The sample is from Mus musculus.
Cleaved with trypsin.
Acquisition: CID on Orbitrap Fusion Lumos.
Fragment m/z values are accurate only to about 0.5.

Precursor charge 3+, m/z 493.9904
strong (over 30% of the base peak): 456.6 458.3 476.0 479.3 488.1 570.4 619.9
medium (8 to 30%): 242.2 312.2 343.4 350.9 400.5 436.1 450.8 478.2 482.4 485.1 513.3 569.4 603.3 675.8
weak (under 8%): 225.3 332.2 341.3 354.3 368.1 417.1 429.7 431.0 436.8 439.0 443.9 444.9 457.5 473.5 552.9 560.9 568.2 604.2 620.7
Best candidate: LQVNILVK[TMT6plex]PAR
Confidence: confident, 99%
Modified residues: a TMT 6/10/11-plex tag on K8
Elemental formula: C65[13C]4H123N18[15N]O16
Calculated mass: 1478.9500 Da
Precursor mass error: -0.4 ppm
Cleavages seen: 6 of 10
Taxon: Mus musculus
Precursor neutral mass: 1478.949 Da
Order taken from the database: L1-Q2, P9-R11
Peak assignments: 343.4 (y3) | 350.9 (y4^2) | 400.5 (y5^2) | 513.3 (y7^2) | 570.4 (y8^2) | 619.9 (y9^2) | 242.2 (b2) | 569.4 (b8^2) | 456.6 (y10^3 or y6^2) | 488.1 (parent-H2O^3)